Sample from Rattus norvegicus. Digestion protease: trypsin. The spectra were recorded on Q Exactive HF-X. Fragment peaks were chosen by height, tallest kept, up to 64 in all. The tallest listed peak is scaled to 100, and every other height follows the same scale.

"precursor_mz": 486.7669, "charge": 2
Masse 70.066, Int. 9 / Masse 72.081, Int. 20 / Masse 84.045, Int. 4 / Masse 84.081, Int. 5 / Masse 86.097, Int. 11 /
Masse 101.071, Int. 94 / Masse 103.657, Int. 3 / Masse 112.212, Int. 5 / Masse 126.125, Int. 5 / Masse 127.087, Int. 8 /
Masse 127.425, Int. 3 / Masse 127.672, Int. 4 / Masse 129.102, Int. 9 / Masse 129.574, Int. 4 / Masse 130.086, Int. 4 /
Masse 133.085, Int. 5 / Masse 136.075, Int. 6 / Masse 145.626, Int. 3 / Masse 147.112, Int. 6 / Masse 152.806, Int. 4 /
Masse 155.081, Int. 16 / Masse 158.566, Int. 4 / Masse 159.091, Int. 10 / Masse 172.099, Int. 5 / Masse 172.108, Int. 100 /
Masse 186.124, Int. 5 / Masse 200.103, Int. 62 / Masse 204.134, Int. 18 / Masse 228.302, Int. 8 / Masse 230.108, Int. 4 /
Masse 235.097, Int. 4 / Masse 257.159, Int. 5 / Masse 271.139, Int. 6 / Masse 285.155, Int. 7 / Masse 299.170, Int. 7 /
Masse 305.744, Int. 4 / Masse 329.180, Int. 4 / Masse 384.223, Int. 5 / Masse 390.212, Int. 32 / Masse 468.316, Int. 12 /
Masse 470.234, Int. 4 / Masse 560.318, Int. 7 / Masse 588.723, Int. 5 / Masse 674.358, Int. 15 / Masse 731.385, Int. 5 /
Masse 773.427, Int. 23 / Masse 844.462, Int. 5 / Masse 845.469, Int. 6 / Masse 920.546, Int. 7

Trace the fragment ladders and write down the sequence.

Precursor m/z 486.7669, charge 2+, neutral mass 971.519 Da.

y series, C-terminal end first, starting from the mass of water plus a proton (19.018):
y1 147.112: +128.094 = K
y2 204.134: +57.022 = G
y3 390.212: +186.078 = W
y5 560.318: +170.106 = a gap that fits A + V, or G + L/I (order open)
y6 674.358: +114.040 = N
y7 773.427: +99.069 = V
y8 844.462: +71.035 = A
Interval from the last y ion to the full peptide (MH+): 128.06 = A with the terminal +57.02

Take a proton (1.007) as the start and read the b series from the N-terminus:
b2 200.103: +199.096 = a gap that fits A + Q (order open)
b3 299.170: +99.067 = V
b5 470.234: +171.064 = a gap that fits G + N (order open)

The complement of y 560.318 lies 57.02 from b 470.234: G
The complement of y 390.212 lies 113.09 from b 470.234: L/I

The peptide matched here is [+57.0215]-AAVNGLWGK; its mass is calculated as 971.519 Da. Telling L from I takes more than these masses.

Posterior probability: 0.85
Ion assignments: {"Imm-V": 72.081, "Imm-K-NH3": 84.081, "Imm-L/I": 86.097, "a1": 101.071, "y1-H2O": 129.102, "y1-NH3": 130.086, "y1": 147.112, "Imm-W": 159.091, "a2": 172.108, "y2-H2O": 186.124, "b2": 200.103, "y2": 204.134, "int(VNG)": 271.139, "int(AVN)": 285.155, "b3": 299.170, "int(VNGL)": 384.223, "y3": 390.212, "b5": 470.234, "y5": 560.318, "y6": 674.358, "y7": 773.427, "y8": 844.462}